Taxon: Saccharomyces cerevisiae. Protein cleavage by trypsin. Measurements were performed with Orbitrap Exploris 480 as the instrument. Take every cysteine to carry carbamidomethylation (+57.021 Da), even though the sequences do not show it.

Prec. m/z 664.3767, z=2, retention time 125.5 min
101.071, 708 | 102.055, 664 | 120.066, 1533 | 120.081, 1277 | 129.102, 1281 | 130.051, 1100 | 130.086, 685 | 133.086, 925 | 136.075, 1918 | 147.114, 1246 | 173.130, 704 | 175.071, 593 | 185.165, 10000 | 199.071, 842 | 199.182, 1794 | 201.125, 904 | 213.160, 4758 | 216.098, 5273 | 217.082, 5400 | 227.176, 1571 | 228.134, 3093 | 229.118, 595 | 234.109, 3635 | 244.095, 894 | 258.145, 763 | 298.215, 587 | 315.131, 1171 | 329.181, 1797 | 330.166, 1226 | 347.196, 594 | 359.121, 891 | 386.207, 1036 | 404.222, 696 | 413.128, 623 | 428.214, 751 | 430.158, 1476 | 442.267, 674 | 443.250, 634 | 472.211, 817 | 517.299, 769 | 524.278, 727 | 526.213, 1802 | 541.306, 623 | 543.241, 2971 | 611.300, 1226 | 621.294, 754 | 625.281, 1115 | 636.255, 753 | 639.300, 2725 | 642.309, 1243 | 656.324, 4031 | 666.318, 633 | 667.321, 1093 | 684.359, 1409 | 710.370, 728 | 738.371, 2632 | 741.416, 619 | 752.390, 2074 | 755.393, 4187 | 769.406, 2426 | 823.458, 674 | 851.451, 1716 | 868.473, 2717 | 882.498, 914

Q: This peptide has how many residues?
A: 12 residues in total.

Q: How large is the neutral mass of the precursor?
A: First m/z − 1.00728, then × 2: 1326.739 Da.

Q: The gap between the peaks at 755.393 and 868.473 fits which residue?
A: Subtraction gives 113.080, which matches the residue mass of leucine or isoleucine (L/I) (113.084).

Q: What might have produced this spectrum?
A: VILDNEALLLNT 0.99

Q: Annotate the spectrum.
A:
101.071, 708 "?" | 102.055, 664 "y1-H2O+" | 120.066, 1533 "y1+" | 120.081, 1277 "?" | 129.102, 1281 "?" | 130.051, 1100 "?" | 130.086, 685 "?" | 133.086, 925 "?" | 136.075, 1918 "?" | 147.114, 1246 "?" | 173.130, 704 "?" | 175.071, 593 "?" | 185.165, 10000 "a2+" | 199.071, 842 "?" | 199.182, 1794 "int(IL-CO)" | 201.125, 904 "int(LD-CO)" | 213.160, 4758 "b2+" | 216.098, 5273 "y2-H2O+" | 217.082, 5400 "y2-NH3+" | 227.176, 1571 "int(IL)" | 228.134, 3093 "int(LN)" | 229.118, 595 "int(LD)" | 234.109, 3635 "y2+" | 244.095, 894 "int(NE)" | 258.145, 763 "?" | 298.215, 587 "int(ALL)" | 315.131, 1171 "int(NEA)" | 329.181, 1797 "y3-H2O+" | 330.166, 1226 "y3-NH3+" | 347.196, 594 "y3+" | 359.121, 891 "int(DNE)" | 386.207, 1036 "?" | 404.222, 696 "?" | 413.128, 623 "?" | 428.214, 751 "int(NEAL)" | 430.158, 1476 "int(DNEA)" | 442.267, 674 "y4-H2O+" | 443.250, 634 "y4-NH3+" | 472.211, 817 "?" | 517.299, 769 "?" | 524.278, 727 "?" | 526.213, 1802 "?" | 541.306, 623 "?" | 543.241, 2971 "?" | 611.300, 1226 "?" | 621.294, 754 "?" | 625.281, 1115 "?" | 636.255, 753 "?" | 639.300, 2725 "?" | 642.309, 1243 "?" | 656.324, 4031 "?" | 666.318, 633 "?" | 667.321, 1093 "?" | 684.359, 1409 "b6+" | 710.370, 728 "?" | 738.371, 2632 "b7-NH3+" | 741.416, 619 "?" | 752.390, 2074 "?" | 755.393, 4187 "b7+" | 769.406, 2426 "?" | 823.458, 674 "?" | 851.451, 1716 "b8-NH3+" | 868.473, 2717 "b8+" | 882.498, 914 "?"

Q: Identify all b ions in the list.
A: b2, b6, b7 and b8.

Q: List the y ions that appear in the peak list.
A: y1, y2 and y3.

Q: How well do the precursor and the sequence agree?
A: The mass error is -0.5 ppm, as the calculated m/z is 664.3770.